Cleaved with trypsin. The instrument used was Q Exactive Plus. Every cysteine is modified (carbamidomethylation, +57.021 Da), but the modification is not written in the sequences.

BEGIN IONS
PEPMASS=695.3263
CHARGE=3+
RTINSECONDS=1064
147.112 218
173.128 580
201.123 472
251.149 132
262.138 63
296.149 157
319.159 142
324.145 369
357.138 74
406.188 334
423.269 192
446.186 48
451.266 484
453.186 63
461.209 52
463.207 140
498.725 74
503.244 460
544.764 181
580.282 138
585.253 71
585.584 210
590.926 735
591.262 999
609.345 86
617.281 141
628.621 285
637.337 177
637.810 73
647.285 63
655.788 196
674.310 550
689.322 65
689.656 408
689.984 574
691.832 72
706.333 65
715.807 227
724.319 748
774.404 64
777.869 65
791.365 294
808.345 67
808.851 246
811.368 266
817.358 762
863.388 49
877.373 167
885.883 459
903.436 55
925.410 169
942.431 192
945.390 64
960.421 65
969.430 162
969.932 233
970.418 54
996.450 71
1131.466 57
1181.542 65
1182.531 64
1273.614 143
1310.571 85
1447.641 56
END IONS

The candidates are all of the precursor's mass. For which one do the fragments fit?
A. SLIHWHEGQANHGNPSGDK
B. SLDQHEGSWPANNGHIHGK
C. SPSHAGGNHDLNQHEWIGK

A.

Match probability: 99%
Peak annotations:
- y1+, 147.11
- y2+, 262.14
- y3+, 319.16
- y4+, 406.19
- y5+, 503.24
- y6+, 617.28
- y7+, 674.31
- y8+, 811.37
- y9+, 925.41
- y9++, 463.21
- y10+, 996.45
- y10++, 498.73
- y12+, 1181.54
- y12++, 591.26
- y13+, 1310.57
- y13++, 655.79
- y14+, 1447.64
- y14++, 724.32
- y15++, 817.36
- y16++, 885.88
- y16+++, 590.93
- y17++, 942.43
- y17+++, 628.62
- b2+, 201.12
- b4+, 451.27
- b5+, 637.34
- b6+, 774.40
- b7+, 903.44
- b9++, 544.76
- b10++, 580.28
- b11+, 1273.61
- b14++, 791.37
- b18++, 969.43
- y13-NH3++, 647.29
- y14-NH3++, 715.81
- y15-H2O++, 808.35
- y15-NH3++, 808.85
- y16-NH3++, 877.37
- b18-H2O++, 960.42
- a2+, 173.13
- a4+, 423.27
- a5+, 609.35
- parent-H2O+++, 689.32
- parent-NH3+++, 689.66
- internal IH, 251.15
- internal HW-CO, 296.15
- internal HW, 324.15
- internal PSGD, 357.14
- internal WHE, 453.19
- parent-NH3+++ 13C, 689.98
- b18++ 13C, 969.93